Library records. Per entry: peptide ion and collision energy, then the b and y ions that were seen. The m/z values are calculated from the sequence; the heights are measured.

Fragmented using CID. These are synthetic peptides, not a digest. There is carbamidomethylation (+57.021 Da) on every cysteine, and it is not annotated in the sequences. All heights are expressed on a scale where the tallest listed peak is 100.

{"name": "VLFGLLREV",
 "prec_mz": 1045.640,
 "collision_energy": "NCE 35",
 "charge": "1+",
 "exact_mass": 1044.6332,
 "mz": [360.228, 403.230, 417.250, 516.314, 530.334, 629.398, 643.418, 686.420, 799.519, 833.488, 928.561, 946.572],
 "height": [1, 10, 4, 7, 11, 2, 7, 7, 31, 6, 32, 100],
 "ann": ["b3", "y3", "b4", "y4", "b5", "y5", "b6", "y6", "b7", "y7", "b8", "y8"]}

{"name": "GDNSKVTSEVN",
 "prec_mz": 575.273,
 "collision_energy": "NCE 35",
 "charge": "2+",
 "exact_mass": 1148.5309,
 "mz": [232.129, 287.099, 351.674, 361.172, 374.131, 388.711, 395.190, 448.204, 459.712, 489.249, 502.226, 509.246, 546.762, 549.251, 601.294, 648.320, 702.342, 776.415, 789.374, 863.447, 918.416, 1017.485],
 "height": [11, 2, 1, 3, 9, 2, 5, 25, 15, 5, 19, 45, 2, 13, 18, 18, 27, 8, 12, 6, 29, 100],
 "ann": ["y2", "b3", "b7(2+)", "y3", "b4", "y7(2+)", "b8(2+)", "y4", "b9(2+)", "y9(2+)", "b5", "b10(2+)", "y10(2+)", "y5", "b6", "y6", "b7", "y7", "b8", "y8", "b9", "b10"]}

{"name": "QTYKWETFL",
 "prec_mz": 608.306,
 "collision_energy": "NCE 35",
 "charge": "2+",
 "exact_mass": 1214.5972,
 "mz": [230.114, 261.140, 279.170, 380.218, 393.177, 412.221, 418.701, 469.224, 493.753, 509.261, 521.272, 542.759, 544.277, 695.340, 707.351, 823.435, 836.394, 937.441, 986.498, 1084.510, 1087.546],
 "height": [7, 4, 49, 29, 7, 2, 7, 16, 11, 24, 20, 100, 22, 27, 9, 22, 18, 38, 33, 9, 4],
 "ann": ["b2", "b4(2+)", "y2", "y3", "b3", "y6(2+)", "b6(2+)", "b7(2+)", "y7(2+)", "y4", "b4", "b8(2+)", "y8(2+)", "y5", "b5", "y6", "b6", "b7", "y7", "b8", "y8"]}

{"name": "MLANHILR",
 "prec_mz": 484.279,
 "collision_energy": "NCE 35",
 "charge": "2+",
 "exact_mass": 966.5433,
 "mz": [175.119, 245.132, 269.677, 284.139, 288.203, 316.169, 326.698, 340.681, 362.217, 397.223, 401.287, 418.759, 430.212, 538.346, 567.271, 652.389, 680.355, 723.426, 793.439, 836.510],
 "height": [12, 21, 3, 1, 22, 10, 7, 2, 43, 2, 16, 40, 5, 21, 10, 35, 14, 100, 16, 14],
 "ann": ["y1", "b2", "y4(2+)", "b5(2+)", "y2", "b3", "y5(2+)", "b6(2+)", "y6(2+)", "b7(2+)", "y3", "y7(2+)", "b4", "y4", "b5", "y5", "b6", "y6", "b7", "y7"]}

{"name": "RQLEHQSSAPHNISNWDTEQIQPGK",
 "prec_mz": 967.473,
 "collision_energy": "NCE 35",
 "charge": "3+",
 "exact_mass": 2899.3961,
 "mz": [301.187, 429.246, 440.225, 450.743, 483.741, 519.260, 527.294, 542.330, 601.296, 636.316, 664.353, 670.388, 693.337, 701.833, 749.879, 758.376, 792.411, 793.395, 799.431, 850.417, 879.443, 883.926, 900.479, 932.453, 943.456, 1000.970, 1011.487, 1015.505, 1037.512, 1051.494, 1055.003, 1116.015, 1180.044, 1187.562, 1201.585, 1236.586, 1271.624, 1300.615, 1315.628, 1377.653, 1402.660, 1498.751, 1515.744, 1629.787],
 "height": [14, 2, 3, 2, 2, 2, 4, 2, 2, 9, 7, 6, 27, 2, 28, 2, 7, 5, 2, 14, 6, 7, 13, 24, 11, 26, 3, 4, 35, 4, 4, 7, 18, 8, 6, 24, 5, 100, 5, 1, 16, 3, 3, 3],
 "ann": ["y3", "y4", "b7(2+)", "y8(2+)", "b8(2+)", "b9(2+)", "b4", "y5", "y10(2+)", "b11(2+)", "b5", "y6", "b12(2+)", "y12(2+)", "b13(2+)", "y13(2+)", "b6", "b14(2+)", "y7", "b15(2+)", "b7", "y15(2+)", "y8", "y16(2+)", "b16(2+)", "b17(2+)", "y18(2+)", "y9", "b9", "b18(2+)", "y19(2+)", "b19(2+)", "b20(2+)", "y21(2+)", "y10", "b21(2+)", "b11", "b22(2+)", "y11", "b24(2+)", "y12", "b13", "y13", "y14"]}

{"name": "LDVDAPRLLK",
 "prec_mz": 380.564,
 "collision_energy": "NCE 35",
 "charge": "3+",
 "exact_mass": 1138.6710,
 "mz": [187.144, 229.118, 328.187, 349.240, 406.753, 443.214, 456.287, 514.251],
 "height": [1, 15, 2, 21, 17, 2, 100, 73],
 "ann": ["y3(2+)", "b2", "b3", "y6(2+)", "y7(2+)", "b4", "y8(2+)", "b5"]}

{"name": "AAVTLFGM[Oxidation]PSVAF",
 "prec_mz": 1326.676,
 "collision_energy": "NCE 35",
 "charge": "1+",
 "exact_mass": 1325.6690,
 "mz": [423.224, 520.277, 603.350, 660.372, 667.312, 724.333, 807.407, 871.402, 904.460, 984.486, 991.492, 1085.534, 1090.560, 1161.597, 1184.602],
 "height": [4, 24, 4, 10, 7, 11, 83, 21, 4, 15, 15, 17, 94, 100, 5],
 "ann": ["y4", "y5", "b6", "b7", "y6", "y7", "b8", "y8", "b9", "y9", "b10", "y10", "b11", "b12", "y11"]}

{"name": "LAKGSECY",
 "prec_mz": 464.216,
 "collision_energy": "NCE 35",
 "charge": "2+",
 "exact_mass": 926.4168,
 "mz": [182.081, 185.128, 313.223, 342.112, 372.155, 373.679, 407.674, 457.277, 586.320, 615.208, 743.303, 746.350, 814.340],
 "height": [96, 19, 4, 56, 4, 78, 74, 11, 41, 15, 63, 100, 41],
 "ann": ["y1", "b2", "b3", "y2", "y6(2+)", "b7(2+)", "y7(2+)", "b5", "b6", "y5", "y6", "b7", "y7"]}

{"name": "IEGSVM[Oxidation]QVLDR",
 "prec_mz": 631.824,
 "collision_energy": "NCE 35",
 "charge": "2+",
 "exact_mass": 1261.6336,
 "mz": [243.134, 290.146, 300.155, 387.187, 389.200, 403.230, 438.734, 482.250, 486.256, 502.298, 510.761, 575.282, 761.350, 777.392, 860.418, 876.461, 963.493, 973.502, 1020.514, 1088.529, 1149.557],
 "height": [19, 16, 5, 4, 2, 34, 4, 1, 6, 38, 25, 21, 4, 48, 13, 20, 11, 9, 100, 8, 4],
 "ann": ["b2", "y2", "b3", "b4", "y6(2+)", "y3", "y7(2+)", "y8(2+)", "b5", "y4", "y9(2+)", "y10(2+)", "b7", "y6", "b8", "y7", "y8", "b9", "y9", "b10", "y10"]}

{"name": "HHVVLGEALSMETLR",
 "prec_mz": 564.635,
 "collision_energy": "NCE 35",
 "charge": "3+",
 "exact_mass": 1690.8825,
 "mz": [175.119, 275.125, 288.203, 322.187, 325.171, 368.687, 374.194, 386.709, 389.251, 422.227, 425.229, 460.747, 473.262, 478.769, 518.293, 522.285, 525.268, 553.779, 586.346, 587.805, 610.321, 643.367, 649.334, 652.327, 702.851, 736.366, 759.393, 772.410, 843.447, 849.450, 920.487, 956.531, 1043.563],
 "height": [4, 2, 10, 2, 3, 7, 1, 16, 18, 76, 12, 5, 7, 100, 41, 90, 3, 6, 7, 21, 2, 5, 46, 24, 32, 85, 24, 20, 33, 15, 3, 5, 1],
 "ann": ["y1", "b2", "y2", "b6(2+)", "y5(2+)", "y6(2+)", "b3", "b7(2+)", "y3", "b8(2+)", "y7(2+)", "y8(2+)", "b4", "b9(2+)", "y4", "b10(2+)", "y9(2+)", "y10(2+)", "b5", "b11(2+)", "y11(2+)", "b6", "y5", "b12(2+)", "b13(2+)", "y6", "b14(2+)", "b7", "b8", "y7", "y8", "b9", "b10"]}

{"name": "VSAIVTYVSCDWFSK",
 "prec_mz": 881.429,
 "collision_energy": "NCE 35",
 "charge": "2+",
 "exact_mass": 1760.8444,
 "mz": [371.229, 381.213, 470.297, 567.293, 571.345, 682.320, 696.319, 734.408, 752.861, 788.379, 831.895, 833.477, 842.350, 920.509, 929.382, 1028.451, 1080.539, 1191.514, 1195.566, 1292.562, 1381.646, 1391.630, 1504.714, 1528.714, 1615.746],
 "height": [11, 14, 14, 13, 5, 13, 1, 32, 3, 8, 3, 34, 58, 8, 100, 72, 5, 42, 11, 65, 16, 32, 2, 14, 7],
 "ann": ["b4", "y3", "b5", "y4", "b6", "y5", "y11(2+)", "b7", "y12(2+)", "y13(2+)", "y14(2+)", "b8", "y6", "b9", "y7", "y8", "b10", "y9", "b11", "y10", "b12", "y11", "y12", "b13", "b14"]}

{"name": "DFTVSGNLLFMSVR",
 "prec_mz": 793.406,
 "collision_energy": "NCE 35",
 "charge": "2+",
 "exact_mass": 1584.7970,
 "mz": [263.103, 274.187, 361.219, 364.150, 433.252, 463.219, 492.260, 550.251, 562.300, 607.272, 611.834, 639.328, 662.358, 721.315, 735.892, 752.412, 834.399, 865.496, 947.483, 979.539, 1036.561, 1094.552, 1123.593, 1222.661, 1225.592, 1312.624, 1323.709, 1411.693],
 "height": [5, 8, 48, 14, 3, 9, 55, 11, 2, 3, 8, 94, 31, 5, 3, 47, 20, 15, 32, 13, 47, 17, 100, 16, 21, 5, 3, 5],
 "ann": ["b2", "y2", "y3", "b3", "y7(2+)", "b4", "y4", "b5", "y10(2+)", "b6", "y11(2+)", "y5", "y12(2+)", "b7", "y13(2+)", "y6", "b8", "y7", "b9", "y8", "y9", "b10", "y10", "y11", "b11", "b12", "y12", "b13"]}